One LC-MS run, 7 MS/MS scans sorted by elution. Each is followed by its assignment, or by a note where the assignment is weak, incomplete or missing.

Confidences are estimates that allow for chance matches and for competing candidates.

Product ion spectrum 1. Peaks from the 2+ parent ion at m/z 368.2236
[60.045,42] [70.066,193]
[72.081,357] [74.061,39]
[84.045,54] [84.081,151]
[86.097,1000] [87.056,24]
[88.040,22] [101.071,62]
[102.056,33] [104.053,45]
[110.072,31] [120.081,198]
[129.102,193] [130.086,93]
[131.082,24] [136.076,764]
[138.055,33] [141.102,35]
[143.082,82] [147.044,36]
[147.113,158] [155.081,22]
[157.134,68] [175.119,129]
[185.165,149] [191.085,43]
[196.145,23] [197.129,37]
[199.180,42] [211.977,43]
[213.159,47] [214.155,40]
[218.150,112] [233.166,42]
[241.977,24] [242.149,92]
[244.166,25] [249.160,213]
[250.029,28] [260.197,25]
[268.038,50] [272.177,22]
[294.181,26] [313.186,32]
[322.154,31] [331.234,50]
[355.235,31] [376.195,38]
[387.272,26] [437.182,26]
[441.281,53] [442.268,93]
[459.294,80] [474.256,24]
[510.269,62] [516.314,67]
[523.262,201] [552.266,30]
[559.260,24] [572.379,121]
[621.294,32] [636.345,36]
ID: unassigned

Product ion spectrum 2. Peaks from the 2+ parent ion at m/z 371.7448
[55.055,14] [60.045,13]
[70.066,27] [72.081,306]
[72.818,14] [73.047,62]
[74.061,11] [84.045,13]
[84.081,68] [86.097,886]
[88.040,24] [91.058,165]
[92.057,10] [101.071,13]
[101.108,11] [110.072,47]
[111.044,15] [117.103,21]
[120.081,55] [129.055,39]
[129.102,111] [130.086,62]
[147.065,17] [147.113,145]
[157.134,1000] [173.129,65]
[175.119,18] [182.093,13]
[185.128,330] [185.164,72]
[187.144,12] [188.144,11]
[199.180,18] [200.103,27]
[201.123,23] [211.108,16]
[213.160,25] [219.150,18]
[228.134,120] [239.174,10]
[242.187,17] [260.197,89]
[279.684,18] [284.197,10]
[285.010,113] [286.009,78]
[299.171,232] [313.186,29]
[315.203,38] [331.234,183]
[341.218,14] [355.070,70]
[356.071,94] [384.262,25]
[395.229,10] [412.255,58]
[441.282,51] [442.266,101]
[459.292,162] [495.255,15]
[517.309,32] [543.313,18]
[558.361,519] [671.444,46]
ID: ALVQALK (good, 95%)
Calculated mass: 741.4749 Da | Share of listed intensity explained: 80% | Stretches of unproven order: none
Fragment annotation: y1 = 147.11 | y2 = 260.20 | y3 = 331.23 | y4 = 459.29 | y5 = 558.36 | y5++ = 279.68 | y6 = 671.44 | b2 = 185.13 | b3 = 284.20 | b4 = 412.26 | y1-H2O = 129.10 | y1-NH3 = 130.09 | y2-H2O = 242.19 | y4-H2O = 441.28 | y4-NH3 = 442.27 | b4-NH3 = 395.23 | a2 = 157.13 | a4 = 384.26 | internal-LV-CO = 185.16 | internal-QA = 200.10 | internal-LV = 213.16 | internal-VQ = 228.13 | internal-VQA = 299.17 | internal-QAL = 313.19 | internal-LVQ = 341.22 | V immonium = 72.08 | Q-NH3 immonium = 84.05 | K-NH3 immonium = 84.08 | L/I immonium = 86.10 | Q immonium = 101.07 | K immonium = 101.11

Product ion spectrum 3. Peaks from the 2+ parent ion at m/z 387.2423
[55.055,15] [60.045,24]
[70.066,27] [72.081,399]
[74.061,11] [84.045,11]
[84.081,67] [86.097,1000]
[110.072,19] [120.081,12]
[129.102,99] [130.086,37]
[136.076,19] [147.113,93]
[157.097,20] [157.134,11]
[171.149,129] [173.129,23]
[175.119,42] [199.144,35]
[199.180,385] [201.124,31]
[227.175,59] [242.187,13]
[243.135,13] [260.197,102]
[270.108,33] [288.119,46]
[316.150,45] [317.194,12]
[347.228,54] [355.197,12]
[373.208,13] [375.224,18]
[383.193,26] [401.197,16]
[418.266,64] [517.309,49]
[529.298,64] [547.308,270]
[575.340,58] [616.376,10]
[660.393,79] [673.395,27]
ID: LIEASLK (good, 95%)
Calculated mass: 772.4695 Da | Share of listed intensity explained: 71% | Stretches of unproven order: none
Fragment annotation: y1 = 147.11 | y2 = 260.20 | y3 = 347.23 | y4 = 418.27 | y5 = 547.31 | y6 = 660.39 | b2 = 227.18 | y1-H2O = 129.10 | y1-NH3 = 130.09 | y2-H2O = 242.19 | y4-NH3++ = 201.12 | y5-H2O = 529.30 | a2 = 199.18 | internal-IE = 243.14 | internal-EAS-H2O = 270.11 | internal-EAS = 288.12 | S immonium = 60.05 | E-H2O immonium = 84.05 | K-NH3 immonium = 84.08 | L/I immonium = 86.10

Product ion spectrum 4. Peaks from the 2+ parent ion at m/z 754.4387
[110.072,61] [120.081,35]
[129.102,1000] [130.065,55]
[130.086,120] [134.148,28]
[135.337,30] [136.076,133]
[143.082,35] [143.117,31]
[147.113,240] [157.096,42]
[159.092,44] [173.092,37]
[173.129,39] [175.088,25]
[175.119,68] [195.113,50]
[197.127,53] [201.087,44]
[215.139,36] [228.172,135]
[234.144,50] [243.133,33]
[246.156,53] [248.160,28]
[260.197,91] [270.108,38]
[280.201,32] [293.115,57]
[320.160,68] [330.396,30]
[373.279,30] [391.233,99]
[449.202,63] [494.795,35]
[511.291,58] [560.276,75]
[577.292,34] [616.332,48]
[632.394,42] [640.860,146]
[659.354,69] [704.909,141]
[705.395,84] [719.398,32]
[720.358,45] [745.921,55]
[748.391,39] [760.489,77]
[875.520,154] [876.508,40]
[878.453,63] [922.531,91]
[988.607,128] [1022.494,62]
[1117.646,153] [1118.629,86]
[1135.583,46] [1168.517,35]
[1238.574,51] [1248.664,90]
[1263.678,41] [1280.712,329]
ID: VKYELDKTTGLIK (firm, 99%)
Calculated mass: 1506.8657 Da | Share of listed intensity explained: 65% | Protein: Soluble inorganic pyrophosphatase 4 (PPA4, Q9LFF9) | Stretches of unproven order: T8-G10
Fragment annotation: y1 = 147.11 | y2 = 260.20 | y3 = 373.28 | y6 = 632.39 | y7 = 760.49 | y8 = 875.52 | y9 = 988.61 | y10 = 1117.65 | y11 = 1280.71 | y11++ = 640.86 | y12++ = 704.91 | b2 = 228.17 | b3 = 391.23 | b6 = 748.39 | b10 = 1135.58 | b11 = 1248.66 | y1-H2O = 129.10 | y1-NH3 = 130.09 | y11-NH3 = 1263.68 | b5-NH3 = 616.33 | precursor-NH3++ = 745.92 | internal-EL-CO = 215.14 | internal-EL = 243.13 | internal-YE = 293.12 | Y immonium = 136.08

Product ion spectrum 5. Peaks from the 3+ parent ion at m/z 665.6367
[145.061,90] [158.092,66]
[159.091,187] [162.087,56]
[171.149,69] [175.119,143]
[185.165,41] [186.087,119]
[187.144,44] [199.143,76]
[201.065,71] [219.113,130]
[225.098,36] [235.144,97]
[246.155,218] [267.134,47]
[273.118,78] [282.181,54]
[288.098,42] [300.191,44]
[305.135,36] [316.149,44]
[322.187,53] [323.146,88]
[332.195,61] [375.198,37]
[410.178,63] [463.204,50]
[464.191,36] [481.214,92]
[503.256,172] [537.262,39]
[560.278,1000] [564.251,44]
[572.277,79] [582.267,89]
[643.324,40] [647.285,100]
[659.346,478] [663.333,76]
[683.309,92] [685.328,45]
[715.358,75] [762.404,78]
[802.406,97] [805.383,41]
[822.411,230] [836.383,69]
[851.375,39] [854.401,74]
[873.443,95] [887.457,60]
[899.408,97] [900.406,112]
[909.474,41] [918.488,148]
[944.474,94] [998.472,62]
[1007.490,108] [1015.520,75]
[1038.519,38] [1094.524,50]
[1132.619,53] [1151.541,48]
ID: no peptide assigned

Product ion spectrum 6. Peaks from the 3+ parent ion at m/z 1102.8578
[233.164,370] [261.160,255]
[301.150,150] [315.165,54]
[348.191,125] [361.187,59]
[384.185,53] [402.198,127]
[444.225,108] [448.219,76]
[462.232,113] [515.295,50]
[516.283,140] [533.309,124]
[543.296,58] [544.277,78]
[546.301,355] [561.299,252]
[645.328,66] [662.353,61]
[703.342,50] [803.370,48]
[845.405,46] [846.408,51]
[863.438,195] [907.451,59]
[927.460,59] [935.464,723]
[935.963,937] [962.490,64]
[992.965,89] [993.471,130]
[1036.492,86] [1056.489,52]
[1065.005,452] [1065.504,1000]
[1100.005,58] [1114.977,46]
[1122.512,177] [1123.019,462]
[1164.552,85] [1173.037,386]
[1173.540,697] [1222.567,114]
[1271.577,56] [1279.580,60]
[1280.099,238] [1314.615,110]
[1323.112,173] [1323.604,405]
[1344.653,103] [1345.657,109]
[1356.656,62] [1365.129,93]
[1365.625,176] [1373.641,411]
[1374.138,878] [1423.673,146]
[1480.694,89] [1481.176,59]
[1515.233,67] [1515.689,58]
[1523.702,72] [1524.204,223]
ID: no peptide assigned

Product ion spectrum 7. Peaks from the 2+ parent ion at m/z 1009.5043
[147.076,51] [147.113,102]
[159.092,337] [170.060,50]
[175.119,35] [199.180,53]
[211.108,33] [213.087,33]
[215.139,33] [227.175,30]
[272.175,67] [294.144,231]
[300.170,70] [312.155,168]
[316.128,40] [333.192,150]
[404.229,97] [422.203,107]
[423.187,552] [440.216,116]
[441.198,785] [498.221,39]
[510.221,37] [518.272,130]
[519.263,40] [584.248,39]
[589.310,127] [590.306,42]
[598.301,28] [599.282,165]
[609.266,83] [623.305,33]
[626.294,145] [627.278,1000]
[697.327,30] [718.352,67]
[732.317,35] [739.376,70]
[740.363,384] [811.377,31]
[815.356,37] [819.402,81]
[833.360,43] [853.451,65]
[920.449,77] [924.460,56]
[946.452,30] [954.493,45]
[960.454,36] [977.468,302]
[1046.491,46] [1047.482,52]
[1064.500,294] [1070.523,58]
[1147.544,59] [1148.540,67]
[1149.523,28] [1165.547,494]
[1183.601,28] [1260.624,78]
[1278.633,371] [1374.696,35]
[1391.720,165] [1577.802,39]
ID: not identified

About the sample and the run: Taxon: Arabidopsis thaliana. Sample details: material: seedlings; time: 8 days growth, 6 h biotin labelling; medium: liquid medium; extract: streptavidin-purified biotinylated proteins, on-bead trypsin digest. Enzyme used for proteolysis: trypsin. Instrument of acquisition: Q Exactive Plus.